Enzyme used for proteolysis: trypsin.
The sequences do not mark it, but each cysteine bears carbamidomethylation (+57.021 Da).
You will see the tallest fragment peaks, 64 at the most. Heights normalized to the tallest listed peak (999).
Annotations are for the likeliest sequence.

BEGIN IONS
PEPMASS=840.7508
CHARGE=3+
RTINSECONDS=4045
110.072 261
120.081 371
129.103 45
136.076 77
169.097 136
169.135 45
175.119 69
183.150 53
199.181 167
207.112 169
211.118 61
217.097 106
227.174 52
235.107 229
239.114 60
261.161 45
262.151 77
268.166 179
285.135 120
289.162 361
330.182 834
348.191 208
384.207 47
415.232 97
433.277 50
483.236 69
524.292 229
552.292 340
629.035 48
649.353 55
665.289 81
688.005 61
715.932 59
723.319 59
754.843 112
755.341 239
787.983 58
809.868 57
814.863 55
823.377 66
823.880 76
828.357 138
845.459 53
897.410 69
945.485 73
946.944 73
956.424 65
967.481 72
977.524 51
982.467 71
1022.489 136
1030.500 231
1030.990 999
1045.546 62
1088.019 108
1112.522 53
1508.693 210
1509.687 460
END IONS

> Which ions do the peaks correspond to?
y1 = 175.119, y2 = 289.162, y6 = 665.289, y7 = 828.357, y8 = 956.424, y9 = 1112.522, y13 = 1508.693, y13++ = 754.843, y14++ = 823.377, y18++ = 1030.500, b2 = 235.107, b3 = 348.191, y14-NH3++ = 814.863, b2-H2O = 217.097, b3-H2O = 330.182, a2 = 207.112, internal PA = 169.097, internal IL-CO = 199.181, internal IL = 227.174, internal PAV = 268.166, internal FH = 285.135, internal PAVF = 415.232, internal PAVFH = 552.292, imm. H = 110.072, imm. F = 120.081, imm. Y = 136.076, y14++ iso1 = 823.880

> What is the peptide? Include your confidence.
FSILPAVFHPGNQK[Formyl]QYGGFDNR (high)